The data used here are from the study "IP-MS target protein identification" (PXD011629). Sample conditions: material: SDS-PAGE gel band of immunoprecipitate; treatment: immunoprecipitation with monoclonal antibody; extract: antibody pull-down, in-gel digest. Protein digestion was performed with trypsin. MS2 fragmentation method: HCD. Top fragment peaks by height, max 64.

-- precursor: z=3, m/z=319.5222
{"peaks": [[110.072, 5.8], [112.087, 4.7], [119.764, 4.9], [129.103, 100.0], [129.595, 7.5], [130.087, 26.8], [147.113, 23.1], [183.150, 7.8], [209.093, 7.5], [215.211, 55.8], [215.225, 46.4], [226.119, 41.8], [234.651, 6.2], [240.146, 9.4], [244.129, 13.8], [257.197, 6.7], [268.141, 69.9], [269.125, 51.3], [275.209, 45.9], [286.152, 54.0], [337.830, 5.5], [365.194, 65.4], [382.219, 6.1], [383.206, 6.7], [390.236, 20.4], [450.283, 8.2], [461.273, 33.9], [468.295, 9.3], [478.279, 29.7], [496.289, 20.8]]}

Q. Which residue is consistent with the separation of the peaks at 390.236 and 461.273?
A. A gap of 71.037 fits alanine (A), residue mass 71.037.

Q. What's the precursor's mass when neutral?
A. Take the m/z, subtract 1.00728, multiply what remains by 3, and you get 955.545 Da.

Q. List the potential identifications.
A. ERPLADKK
Chance of being right: 99%

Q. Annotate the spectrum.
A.
147.113,y1
275.209,y2
390.236,y3
461.273,y4
286.152,b2
383.206,b3
496.289,b4
129.103,y1-H2O
130.087,y1-NH3
257.197,y2-H2O
129.595,y2-NH3²⁺
268.141,b2-H2O
269.125,b2-NH3
365.194,b3-H2O
478.279,b4-H2O
468.295,a4
244.129,int(DK)
112.087,imm R-NH3

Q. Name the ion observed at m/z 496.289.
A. At m/z 496.289: b4, corresponding to the first 4 residues (ERPL), charge 1+.

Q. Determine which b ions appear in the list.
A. b2, b3 and b4.

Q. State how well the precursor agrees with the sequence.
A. The expected m/z is 319.5223, making the error -0.3 ppm.